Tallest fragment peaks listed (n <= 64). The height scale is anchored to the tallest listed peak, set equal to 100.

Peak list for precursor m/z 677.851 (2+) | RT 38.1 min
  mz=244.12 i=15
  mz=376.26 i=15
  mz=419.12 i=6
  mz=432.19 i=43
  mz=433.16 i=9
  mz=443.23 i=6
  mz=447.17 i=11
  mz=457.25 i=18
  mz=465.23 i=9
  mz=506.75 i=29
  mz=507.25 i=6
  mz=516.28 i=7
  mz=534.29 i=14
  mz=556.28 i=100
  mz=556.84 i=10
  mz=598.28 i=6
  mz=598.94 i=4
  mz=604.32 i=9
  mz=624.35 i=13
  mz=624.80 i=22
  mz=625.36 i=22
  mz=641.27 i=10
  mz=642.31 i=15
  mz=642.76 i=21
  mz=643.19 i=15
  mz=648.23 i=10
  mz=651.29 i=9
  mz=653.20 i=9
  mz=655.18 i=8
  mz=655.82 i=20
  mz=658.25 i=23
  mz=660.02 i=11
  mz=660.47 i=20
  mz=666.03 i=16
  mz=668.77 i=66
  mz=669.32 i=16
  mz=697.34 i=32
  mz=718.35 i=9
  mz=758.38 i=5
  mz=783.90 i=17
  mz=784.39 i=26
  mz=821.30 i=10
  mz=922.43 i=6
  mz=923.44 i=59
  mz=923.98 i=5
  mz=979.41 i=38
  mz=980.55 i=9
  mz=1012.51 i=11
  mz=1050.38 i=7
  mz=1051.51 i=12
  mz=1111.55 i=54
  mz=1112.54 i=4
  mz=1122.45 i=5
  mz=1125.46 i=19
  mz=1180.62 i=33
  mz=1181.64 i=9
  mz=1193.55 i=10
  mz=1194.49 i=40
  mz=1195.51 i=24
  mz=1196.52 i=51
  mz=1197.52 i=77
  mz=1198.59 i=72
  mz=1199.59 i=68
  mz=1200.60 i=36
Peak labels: 432.19 y4; 658.25 y6 +PE; 821.30 y7 +Y; 922.43 y8 +T; 979.41 y9 +G; 376.26 b1 +[+304.2071]-A; 534.29 b3 +GT; 697.34 b4 +Y; 923.44 b6 +PE; 1051.51 b8 +GA; 1180.62 b9 +E; 641.27 y6-NH3; 516.28 b3-H2O; 668.77 precursor-H2O^2; 1181.64 b9 isotope
Best match: [+304.2071]-AGTYPEGAER
Probability: 99%
Molecular formula: C52[13C]7H92N14[15N]2O20
Explained intensity: 27%
Backbone bonds with an ion: 7 of 9
Source protein: UvrABC system protein A (KY5_7435c, A0A291QLV9)
Position in protein: 121-130
Observed mass: 1353.687 Da

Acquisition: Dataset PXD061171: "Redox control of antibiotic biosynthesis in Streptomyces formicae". Species sampled: Streptomyces formicae. Enzymatic digestion was performed using trypsin. Instrument used: Orbitrap Eclipse. Fragmentation used: CID. Expect fragment mass errors of up to 0.5 m/z.